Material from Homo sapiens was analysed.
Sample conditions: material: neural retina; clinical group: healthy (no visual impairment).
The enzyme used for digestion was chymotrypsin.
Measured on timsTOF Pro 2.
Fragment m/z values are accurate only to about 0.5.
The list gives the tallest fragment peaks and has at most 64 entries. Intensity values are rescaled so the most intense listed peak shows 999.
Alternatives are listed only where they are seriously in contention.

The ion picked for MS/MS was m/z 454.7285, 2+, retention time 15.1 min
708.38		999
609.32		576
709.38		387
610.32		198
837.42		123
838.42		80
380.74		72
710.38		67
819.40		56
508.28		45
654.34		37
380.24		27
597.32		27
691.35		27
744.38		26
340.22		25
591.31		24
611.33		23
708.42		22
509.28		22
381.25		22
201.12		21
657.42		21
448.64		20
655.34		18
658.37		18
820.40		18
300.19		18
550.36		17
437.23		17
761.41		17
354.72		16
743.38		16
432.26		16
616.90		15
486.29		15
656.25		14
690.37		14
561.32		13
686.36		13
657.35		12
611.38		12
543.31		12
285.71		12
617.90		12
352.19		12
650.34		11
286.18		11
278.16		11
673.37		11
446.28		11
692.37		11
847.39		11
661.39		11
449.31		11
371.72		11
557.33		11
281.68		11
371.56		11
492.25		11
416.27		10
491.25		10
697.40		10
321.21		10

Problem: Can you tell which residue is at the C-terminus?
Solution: It is phenylalanine (F).

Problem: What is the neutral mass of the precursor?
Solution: Applying (m/z − 1.00728) × 2 yields 907.442 Da.

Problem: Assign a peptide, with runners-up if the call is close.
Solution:
1. AEVTREGF [very strong, 99%]

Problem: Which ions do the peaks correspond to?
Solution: 201.12: b2; 508.28: y4; 591.31: y5-H2O; 609.32: y5; 610.32: y5 iso1; 691.35: y6-NH3; 692.37: y6-NH3 iso1; 708.38: y6; 819.40: y7-H2O; 837.42: y7; 838.42: y7 iso1